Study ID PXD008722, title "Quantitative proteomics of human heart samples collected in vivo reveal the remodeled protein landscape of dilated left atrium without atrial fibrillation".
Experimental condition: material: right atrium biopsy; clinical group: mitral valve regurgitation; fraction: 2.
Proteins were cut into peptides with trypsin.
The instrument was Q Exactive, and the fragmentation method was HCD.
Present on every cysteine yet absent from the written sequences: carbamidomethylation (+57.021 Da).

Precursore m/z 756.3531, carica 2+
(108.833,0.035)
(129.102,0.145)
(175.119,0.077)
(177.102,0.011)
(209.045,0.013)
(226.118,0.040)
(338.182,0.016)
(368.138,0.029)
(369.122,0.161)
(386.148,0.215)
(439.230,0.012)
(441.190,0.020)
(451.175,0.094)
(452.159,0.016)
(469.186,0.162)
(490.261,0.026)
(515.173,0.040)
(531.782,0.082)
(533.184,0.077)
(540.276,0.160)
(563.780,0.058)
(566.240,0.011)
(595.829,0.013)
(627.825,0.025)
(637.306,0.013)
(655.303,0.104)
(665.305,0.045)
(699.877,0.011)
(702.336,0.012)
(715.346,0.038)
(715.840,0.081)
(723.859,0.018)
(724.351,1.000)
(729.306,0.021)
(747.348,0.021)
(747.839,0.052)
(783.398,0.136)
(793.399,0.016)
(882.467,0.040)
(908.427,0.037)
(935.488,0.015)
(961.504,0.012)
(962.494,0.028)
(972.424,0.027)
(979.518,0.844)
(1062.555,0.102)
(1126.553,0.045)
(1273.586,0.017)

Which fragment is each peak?
724.351 precursor-CH4SO^2 | 979.518 y8 | 386.148 b3 | 469.186 b4-CH4SO | 369.122 b3-NH3 | 540.276 y4 | 783.398 y6 | 655.303 y5 | 1062.555 y9-CH4SO | 531.782 y9-CH4SO^2 | 175.119 y1 | 533.184 b4 | 563.780 y9^2 | 747.839 precursor-NH3^2 | 665.305 b6-CH4SO | 1126.553 y9 | 882.467 y7 | 515.173 b4-H2O | 226.118 int N(-nh3)K | 908.427 b8-CH4SO | 368.138 b3-H2O | 962.494 y8-NH3 | 972.424 b8 | 490.261 y8^2 | 627.825 y10^2 | 747.348 precursor-H2O^2 | 729.306 b6 | 1273.586 b11-CH4SO | 338.182 y2 | 793.399 b7-CH4SO | 595.829 y10-CH4SO^2 | 961.504 y8-H2O | 439.230 y3 | 566.240 b5-CH4SO

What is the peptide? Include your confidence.
CN(-nh3)KM(ox)PVKDTTYR (confidence 90%)

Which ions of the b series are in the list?
b3, b4, b6 and b8.

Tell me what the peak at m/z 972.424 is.
m/z 972.424 is labelled b8, which refers to the first 8 residues (CNKMPVKD), charge 1+.